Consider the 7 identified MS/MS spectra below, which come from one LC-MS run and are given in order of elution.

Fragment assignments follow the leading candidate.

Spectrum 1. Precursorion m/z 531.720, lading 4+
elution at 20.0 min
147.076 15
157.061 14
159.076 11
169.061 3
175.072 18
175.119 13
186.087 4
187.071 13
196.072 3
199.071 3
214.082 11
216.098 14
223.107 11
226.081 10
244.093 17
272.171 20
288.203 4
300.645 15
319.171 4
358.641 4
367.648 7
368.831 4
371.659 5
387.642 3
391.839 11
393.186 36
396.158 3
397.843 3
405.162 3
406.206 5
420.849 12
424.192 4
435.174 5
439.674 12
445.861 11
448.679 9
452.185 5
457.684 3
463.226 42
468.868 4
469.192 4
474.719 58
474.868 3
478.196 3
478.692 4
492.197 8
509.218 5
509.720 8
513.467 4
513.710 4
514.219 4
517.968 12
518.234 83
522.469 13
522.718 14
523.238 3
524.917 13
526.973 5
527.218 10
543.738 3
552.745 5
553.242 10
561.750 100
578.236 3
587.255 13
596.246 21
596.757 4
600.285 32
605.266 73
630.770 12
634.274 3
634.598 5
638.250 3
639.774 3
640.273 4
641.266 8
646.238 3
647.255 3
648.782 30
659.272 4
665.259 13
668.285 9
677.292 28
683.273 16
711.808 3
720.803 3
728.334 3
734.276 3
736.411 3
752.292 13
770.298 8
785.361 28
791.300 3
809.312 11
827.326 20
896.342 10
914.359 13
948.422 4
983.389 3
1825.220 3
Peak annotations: [(147.076, "SS-CO internal"), (157.061, "SS-H2O internal"), (159.076, "a2"), (169.061, "b2-H2O"), (175.072, "SS internal"), (175.119, "y1"), (186.087, "GQ internal"), (187.071, "b2"), (223.107, "y5-H2O++"), (300.645, "y6++"), (319.171, "y3"), (393.186, "y8++"), (405.162, "b9-H2O++"), (406.206, "y4"), (424.192, "a4"), (448.679, "b10-H2O++"), (452.185, "b4"), (457.684, "b10++"), (463.226, "y5"), (474.719, "y9++"), (492.197, "b11-H2O++"), (509.720, "y10-NH3++"), (518.234, "y10++"), (526.973, "parent-H2O++++"), (527.218, "parent-NH3++++"), (552.745, "y11-H2O++"), (553.242, "y11-NH3++"), (561.750, "y11++"), (578.236, "b6-H2O"), (596.246, "b6"), (596.757, "y12-NH3++"), (600.285, "y6"), (605.266, "y12++"), (639.774, "y13-H2O++"), (640.273, "y13-NH3++"), (648.782, "y13++"), (665.259, "b7-H2O"), (668.285, "y14-H2O++"), (677.292, "y14++"), (683.273, "b7"), (711.808, "y15-H2O++"), (720.803, "y15++"), (728.334, "y7"), (752.292, "b8-H2O"), (770.298, "b8"), (785.361, "y8"), (809.312, "b9-H2O"), (827.326, "b9"), (896.342, "b10-H2O"), (914.359, "b10"), (948.422, "y9"), (983.389, "b11-H2O")]
ID: GEQHGSSSGSSSSYGQHGSGSR selected as M+1 90%
Modifications: none
Molecular formula: C81H123N31O37
From protein: Hornerin (HRNR, Q86YZ3)
Taxon: Homo sapiens

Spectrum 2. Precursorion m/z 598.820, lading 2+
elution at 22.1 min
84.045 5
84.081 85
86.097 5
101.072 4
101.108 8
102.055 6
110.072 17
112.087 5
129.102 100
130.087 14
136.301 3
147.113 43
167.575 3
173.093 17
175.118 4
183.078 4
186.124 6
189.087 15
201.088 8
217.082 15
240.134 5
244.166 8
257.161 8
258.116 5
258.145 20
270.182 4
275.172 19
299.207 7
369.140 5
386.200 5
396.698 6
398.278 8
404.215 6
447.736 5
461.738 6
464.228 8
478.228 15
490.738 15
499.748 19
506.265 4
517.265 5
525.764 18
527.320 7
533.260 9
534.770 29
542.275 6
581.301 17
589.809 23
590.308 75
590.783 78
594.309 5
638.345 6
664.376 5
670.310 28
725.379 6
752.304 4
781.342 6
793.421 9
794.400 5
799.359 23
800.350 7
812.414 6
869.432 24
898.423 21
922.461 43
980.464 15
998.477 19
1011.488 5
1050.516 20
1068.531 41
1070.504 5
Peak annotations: [(84.045, "Imm-E-H2O"), (84.081, "Imm-K-NH3"), (86.097, "Imm-L/I"), (101.072, "Imm-Q"), (101.108, "a1"), (102.055, "Imm-E"), (110.072, "Imm-H"), (129.102, "y1-H2O"), (130.087, "y1-NH3"), (147.113, "y1"), (186.124, "b2"), (257.161, "y2-H2O"), (258.145, "y2-NH3"), (270.182, "GIV internal"), (275.172, "y2"), (299.207, "b3"), (386.200, "y3-H2O"), (398.278, "b4"), (404.215, "y3"), (461.738, "b8++"), (506.265, "y8++"), (525.764, "b9++"), (527.320, "b5"), (533.260, "y4"), (534.770, "y9++"), (589.809, "parent-H2O++"), (590.308, "parent-NH3++"), (664.376, "b6"), (670.310, "y5"), (781.342, "y6-H2O"), (793.421, "b7"), (799.359, "y6"), (898.423, "y7"), (922.461, "b8"), (1050.516, "b9"), (1068.531, "y9")]
ID: KGIVEHEEQK 99%
Modifications: none
Molecular formula: C51H85N15O18
From protein: Splicing factor C9orf78 (C9orf78, Q9NZ63)
Taxon: Homo sapiens

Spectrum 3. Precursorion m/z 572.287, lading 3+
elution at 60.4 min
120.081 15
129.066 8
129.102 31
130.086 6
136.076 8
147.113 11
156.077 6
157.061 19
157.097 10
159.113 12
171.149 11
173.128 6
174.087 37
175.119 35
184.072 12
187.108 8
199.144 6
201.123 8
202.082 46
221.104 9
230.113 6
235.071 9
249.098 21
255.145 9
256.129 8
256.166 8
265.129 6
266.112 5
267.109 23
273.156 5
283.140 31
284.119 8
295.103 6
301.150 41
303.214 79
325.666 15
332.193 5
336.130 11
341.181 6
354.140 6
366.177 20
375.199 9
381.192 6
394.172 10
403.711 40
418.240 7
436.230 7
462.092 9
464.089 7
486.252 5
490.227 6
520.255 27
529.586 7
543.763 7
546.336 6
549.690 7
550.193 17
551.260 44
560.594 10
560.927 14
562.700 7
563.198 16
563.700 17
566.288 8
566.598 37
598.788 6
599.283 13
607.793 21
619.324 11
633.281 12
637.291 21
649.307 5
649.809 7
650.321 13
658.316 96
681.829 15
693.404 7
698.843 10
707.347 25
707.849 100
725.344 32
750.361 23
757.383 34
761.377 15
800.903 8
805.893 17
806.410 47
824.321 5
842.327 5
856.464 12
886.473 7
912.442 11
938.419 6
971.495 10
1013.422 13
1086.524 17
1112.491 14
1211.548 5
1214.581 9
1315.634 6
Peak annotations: [(120.081, "Imm-F"), (136.076, "Imm-Y"), (159.113, "SV-CO internal"), (171.149, "VV-CO internal"), (173.128, "VT-CO internal"), (174.087, "a2"), (175.119, "y1"), (184.072, "b2-H2O"), (187.108, "SV internal"), (199.144, "VV internal"), (201.123, "VT internal"), (202.082, "b2"), (230.113, "TQ internal"), (273.156, "a3"), (283.140, "b3-H2O"), (301.150, "b3"), (303.214, "y2"), (418.240, "y3"), (486.252, "y7++"), (543.763, "y8++"), (546.336, "y4"), (566.288, "parent-H2O+++"), (598.788, "y9-H2O++"), (599.283, "y9-NH3++"), (607.793, "y9++"), (649.307, "b11++"), (649.809, "y10-NH3++"), (658.316, "y10++"), (693.404, "y5"), (698.843, "y11-H2O++"), (707.849, "y11++"), (757.383, "y12++"), (800.903, "y13++"), (856.464, "y6"), (971.495, "y7"), (1086.524, "y8"), (1214.581, "y9"), (1315.634, "y10")]
ID: NSVVTQDDYFKDKR 99%
Modifications: none
Molecular formula: C74H115N21O26
From protein: Deleted in azoospermia-like (DAZL, Q92904)
Taxon: Homo sapiens

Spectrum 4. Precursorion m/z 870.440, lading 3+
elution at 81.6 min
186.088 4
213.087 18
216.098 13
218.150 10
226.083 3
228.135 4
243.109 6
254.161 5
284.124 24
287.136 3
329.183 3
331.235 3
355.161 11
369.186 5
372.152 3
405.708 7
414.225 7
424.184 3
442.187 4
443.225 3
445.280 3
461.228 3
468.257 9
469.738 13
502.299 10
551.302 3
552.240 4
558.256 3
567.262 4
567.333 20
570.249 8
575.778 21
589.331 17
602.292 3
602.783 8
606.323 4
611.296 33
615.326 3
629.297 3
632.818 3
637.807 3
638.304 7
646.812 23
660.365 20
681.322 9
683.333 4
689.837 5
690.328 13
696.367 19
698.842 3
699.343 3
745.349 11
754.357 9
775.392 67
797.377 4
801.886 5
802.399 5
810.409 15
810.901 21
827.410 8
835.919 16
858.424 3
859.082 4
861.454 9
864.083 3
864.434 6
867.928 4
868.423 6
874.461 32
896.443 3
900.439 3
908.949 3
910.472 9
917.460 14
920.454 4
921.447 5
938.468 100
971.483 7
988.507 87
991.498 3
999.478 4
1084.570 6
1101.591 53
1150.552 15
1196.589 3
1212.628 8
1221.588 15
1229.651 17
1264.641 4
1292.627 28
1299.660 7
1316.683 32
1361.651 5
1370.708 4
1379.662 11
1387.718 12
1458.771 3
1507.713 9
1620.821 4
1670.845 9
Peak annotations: [(213.087, "PD internal"), (216.098, "SQ internal"), (218.150, "y2"), (228.135, "LN internal"), (243.109, "NQ internal"), (254.161, "b2"), (284.124, "PDA internal"), (287.136, "ASQ internal"), (329.183, "SQL internal"), (331.235, "y3"), (355.161, "PDAA internal"), (369.186, "b3"), (372.152, "ENQ internal"), (405.708, "b7++"), (443.225, "SQLN internal"), (445.280, "y4"), (461.228, "b8-NH3++"), (468.257, "b4"), (469.738, "b8++"), (502.299, "y5"), (551.302, "y11++"), (567.262, "b10-NH3++"), (567.333, "b5"), (570.249, "PDAASQ internal"), (575.778, "b10++"), (589.331, "y6"), (602.292, "b11-H2O++"), (602.783, "b11-NH3++"), (606.323, "y12-H2O++"), (611.296, "b11++"), (615.326, "y12++"), (637.807, "b12-H2O++"), (638.304, "b12-NH3++"), (646.812, "b12++"), (660.365, "y7"), (681.322, "b13-H2O++"), (690.328, "b13++"), (696.367, "b6"), (745.349, "b14-H2O++"), (754.357, "b14++"), (775.392, "y8"), (801.886, "b15-H2O++"), (802.399, "b15-NH3++"), (810.409, "b7"), (810.901, "b15++"), (827.410, "y17-NH3++"), (835.919, "y17++"), (864.434, "parent-NH3+++"), (867.928, "b16++"), (868.423, "b16++ 13C"), (874.461, "y9"), (908.949, "b17-NH3++"), (910.472, "a8"), (917.460, "b17++"), (920.454, "b8-H2O"), (921.447, "b8-NH3"), (938.468, "b8"), (971.483, "y10-NH3"), (988.507, "y10"), (1084.570, "y11-NH3"), (1101.591, "y11"), (1150.552, "b10"), (1212.628, "y12-NH3"), (1221.588, "b11"), (1229.651, "y12"), (1292.627, "b12"), (1299.660, "y13-NH3"), (1316.683, "y13"), (1361.651, "b13-H2O"), (1370.708, "y14-NH3"), (1379.662, "b13"), (1387.718, "y14"), (1458.771, "y15"), (1507.713, "b14"), (1620.821, "b15"), (1670.845, "y17")]
ID: RPDVVENQPDAASQLNVDASGNLAK selected as M+1 90%
Modifications: none
Molecular formula: C108H178N34O41
From protein: Methionine adenosyltransferase 2 subunit beta (MAT2B, Q9NZL9)
Taxon: Homo sapiens

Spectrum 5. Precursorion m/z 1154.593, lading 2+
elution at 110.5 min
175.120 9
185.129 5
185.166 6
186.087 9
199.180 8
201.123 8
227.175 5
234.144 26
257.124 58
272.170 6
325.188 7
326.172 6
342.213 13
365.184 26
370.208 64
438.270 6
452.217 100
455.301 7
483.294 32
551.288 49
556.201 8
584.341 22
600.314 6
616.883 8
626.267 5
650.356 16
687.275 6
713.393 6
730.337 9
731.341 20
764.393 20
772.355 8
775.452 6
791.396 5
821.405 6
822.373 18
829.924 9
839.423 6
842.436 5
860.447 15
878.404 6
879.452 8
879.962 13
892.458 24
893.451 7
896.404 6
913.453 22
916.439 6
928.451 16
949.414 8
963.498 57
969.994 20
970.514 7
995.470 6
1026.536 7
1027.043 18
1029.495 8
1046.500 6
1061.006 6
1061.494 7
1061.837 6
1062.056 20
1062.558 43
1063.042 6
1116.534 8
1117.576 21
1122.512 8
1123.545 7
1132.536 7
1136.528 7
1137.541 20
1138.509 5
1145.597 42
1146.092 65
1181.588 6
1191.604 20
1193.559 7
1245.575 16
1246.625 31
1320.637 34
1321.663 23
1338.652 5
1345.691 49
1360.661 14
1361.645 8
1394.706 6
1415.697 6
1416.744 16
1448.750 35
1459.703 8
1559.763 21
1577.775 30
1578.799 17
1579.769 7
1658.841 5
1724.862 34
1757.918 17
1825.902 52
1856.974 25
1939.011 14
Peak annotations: [(185.129, "AL internal"), (186.087, "b2"), (199.180, "LI-CO internal"), (227.175, "LI internal"), (234.144, "y2"), (257.124, "b3"), (342.213, "a4"), (365.184, "y3"), (370.208, "b4"), (452.217, "y4"), (455.301, "a5"), (483.294, "b5"), (551.288, "y5"), (584.341, "b6"), (650.356, "y6"), (713.393, "b7-H2O"), (764.393, "y7"), (821.405, "b15-NH3++"), (829.924, "b15++"), (842.436, "b8-H2O"), (860.447, "b8"), (879.452, "b16++"), (879.962, "b16++ 13C"), (892.458, "y8"), (913.453, "y16++"), (963.498, "y9"), (969.994, "y17++"), (1026.536, "y18++"), (1029.495, "b19-NH3++"), (1062.056, "y19++"), (1062.558, "y10"), (1117.576, "b10"), (1145.597, "parent-H2O++"), (1146.092, "parent-NH3++"), (1191.604, "y11"), (1246.625, "b11"), (1320.637, "y12"), (1345.691, "b12"), (1416.744, "b13"), (1448.750, "y13"), (1559.763, "y14-H2O"), (1577.775, "y14"), (1658.841, "b15"), (1724.862, "y15"), (1757.918, "b16"), (1825.902, "y16"), (1856.974, "b17"), (1939.011, "y17")]
ID: GQALITFEKEEVAQNVVSMSK 99%
Modifications: none
Molecular formula: C100H166N26O34S
From protein: N-myc-interactor (NMI, Q13287)
Taxon: Homo sapiens

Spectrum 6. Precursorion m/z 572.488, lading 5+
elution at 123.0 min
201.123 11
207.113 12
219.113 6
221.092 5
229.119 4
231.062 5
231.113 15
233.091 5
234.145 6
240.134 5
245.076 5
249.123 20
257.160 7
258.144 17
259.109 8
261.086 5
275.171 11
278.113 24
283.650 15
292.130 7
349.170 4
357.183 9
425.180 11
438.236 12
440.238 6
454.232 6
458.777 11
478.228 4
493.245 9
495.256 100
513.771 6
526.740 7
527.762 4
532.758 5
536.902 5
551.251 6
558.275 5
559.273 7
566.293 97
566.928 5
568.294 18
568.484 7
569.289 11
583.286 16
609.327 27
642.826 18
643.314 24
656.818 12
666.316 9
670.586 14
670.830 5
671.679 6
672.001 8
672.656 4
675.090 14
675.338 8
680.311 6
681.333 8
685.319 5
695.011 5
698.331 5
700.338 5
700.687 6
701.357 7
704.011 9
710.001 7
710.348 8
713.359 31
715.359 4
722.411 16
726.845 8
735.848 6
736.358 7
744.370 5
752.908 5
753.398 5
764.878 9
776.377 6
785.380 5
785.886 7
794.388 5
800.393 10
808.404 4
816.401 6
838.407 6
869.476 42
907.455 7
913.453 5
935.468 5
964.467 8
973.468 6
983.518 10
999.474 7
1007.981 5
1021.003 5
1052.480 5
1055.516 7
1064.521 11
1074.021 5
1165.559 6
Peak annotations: [(201.123, "TV internal"), (219.113, "FA internal"), (221.092, "GY internal"), (229.119, "DL internal"), (231.062, "DD internal"), (245.076, "DE internal"), (249.123, "a2"), (257.160, "y2-H2O"), (258.144, "y2-NH3"), (259.109, "b2-H2O"), (275.171, "y2"), (283.650, "y5++"), (292.130, "YQ internal"), (357.183, "y6++"), (438.236, "y3"), (478.228, "y4-NH3"), (495.256, "y4"), (526.740, "b10-H2O++"), (566.293, "y5"), (583.286, "b11-H2O++"), (656.818, "b12-H2O++"), (680.311, "b7-H2O"), (698.331, "b7"), (713.359, "y6"), (715.359, "parent++++"), (735.848, "b14-H2O++"), (764.878, "y14++"), (785.380, "b15-H2O++"), (785.886, "b15-NH3++"), (794.388, "b15++"), (800.393, "y7"), (808.404, "b8-H2O"), (838.407, "y15++"), (964.467, "b18-H2O++"), (973.468, "b18++"), (1007.981, "y18-H2O++"), (1021.003, "b19-H2O++"), (1052.480, "b10-H2O"), (1064.521, "b20-H2O++"), (1165.559, "b11-H2O")]
ID: EFGGGHIKDELFGTVKDDLSFAGYQK 90%
Modifications: none
Molecular formula: C130H192N32O41
From protein: Twinfilin-2 (TWF2, Q6IBS0)
Taxon: Homo sapiens

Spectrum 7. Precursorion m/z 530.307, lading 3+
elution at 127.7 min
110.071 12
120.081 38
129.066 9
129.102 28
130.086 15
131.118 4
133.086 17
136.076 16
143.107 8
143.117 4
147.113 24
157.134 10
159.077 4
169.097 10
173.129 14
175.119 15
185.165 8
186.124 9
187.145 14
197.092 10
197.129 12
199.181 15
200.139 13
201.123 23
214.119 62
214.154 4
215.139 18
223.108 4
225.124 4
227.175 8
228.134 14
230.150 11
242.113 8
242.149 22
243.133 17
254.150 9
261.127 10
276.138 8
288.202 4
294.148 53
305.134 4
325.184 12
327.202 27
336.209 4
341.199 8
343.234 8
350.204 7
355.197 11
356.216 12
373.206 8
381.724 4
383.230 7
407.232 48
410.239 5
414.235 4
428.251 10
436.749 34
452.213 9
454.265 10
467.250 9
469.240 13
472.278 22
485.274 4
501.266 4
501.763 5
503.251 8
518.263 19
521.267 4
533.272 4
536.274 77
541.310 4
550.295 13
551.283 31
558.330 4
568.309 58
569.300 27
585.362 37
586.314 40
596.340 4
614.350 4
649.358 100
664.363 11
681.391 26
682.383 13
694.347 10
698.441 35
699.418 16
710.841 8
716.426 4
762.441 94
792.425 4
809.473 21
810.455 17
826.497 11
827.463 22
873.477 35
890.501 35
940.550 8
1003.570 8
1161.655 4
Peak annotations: [(129.102, "y1-H2O"), (130.086, "y1-NH3"), (147.113, "y1"), (159.077, "TG internal"), (186.124, "a2"), (187.145, "LT-CO internal"), (197.092, "b2-NH3"), (197.129, "LT-H2O internal"), (199.181, "LL-CO internal"), (200.139, "NL-CO internal"), (214.119, "b2"), (214.154, "IQ-CO internal"), (215.139, "LT internal"), (225.124, "LE-H2O internal"), (227.175, "LL internal"), (228.134, "NL internal"), (230.150, "y2-CH4SO"), (242.149, "IQ internal"), (243.133, "LE internal"), (261.127, "IM[Oxidation] internal"), (276.138, "y2-H2O"), (294.148, "y2"), (325.184, "y5++"), (327.202, "b3"), (343.234, "y3-CH4SO"), (356.216, "LLE internal"), (373.206, "LTGT internal"), (381.724, "y6++"), (407.232, "y3"), (410.239, "b4-H2O"), (428.251, "b4"), (436.749, "y7-H2O++"), (472.278, "y4-CH4SO"), (485.274, "b5"), (503.251, "LEIM[Oxidation] internal"), (518.263, "y4-H2O"), (536.274, "y4"), (568.309, "b6-H2O"), (585.362, "y5-CH4SO"), (586.314, "b6"), (649.358, "y5"), (681.391, "b7-H2O"), (682.383, "b7-NH3"), (698.441, "y6-CH4SO"), (762.441, "y6"), (826.497, "y7-CH4SO"), (827.463, "b8"), (873.477, "y7-NH3"), (890.501, "y7"), (940.550, "b9"), (1161.655, "y10")]
ID: VNLTGTIQLLEIM[Oxidation]K 99%
Modifications: oxidation on M13
Molecular formula: C70H125N17O22S
From protein: UDP-glucose 4-epimerase (GALE, Q14376)
Taxon: Homo sapiens

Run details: The origin of the sample is Homo sapiens. Conditions of this sample: material: glioblastoma cell line cells. Fragmentation technique: HCD.